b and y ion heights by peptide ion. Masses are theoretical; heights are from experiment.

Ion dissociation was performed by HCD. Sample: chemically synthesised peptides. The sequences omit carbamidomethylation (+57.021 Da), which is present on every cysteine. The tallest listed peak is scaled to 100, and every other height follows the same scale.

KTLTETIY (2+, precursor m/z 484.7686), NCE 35
182.081 100 y1
230.150 3 b2
295.165 6 y2
343.234 5 b3
444.282 5 b4
573.324 10 b5
674.372 25 b6
787.456 9 b7

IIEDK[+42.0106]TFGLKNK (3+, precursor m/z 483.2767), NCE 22
227.175 13 b2
489.293 3 y8²⁺
546.806 7 y9²⁺
611.327 100 y10²⁺
667.869 29 y11²⁺

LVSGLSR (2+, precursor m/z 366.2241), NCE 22
213.160 21 b2
300.192 1 b3
357.213 6 b4
432.257 5 y4
519.289 100 y5
618.357 7 y6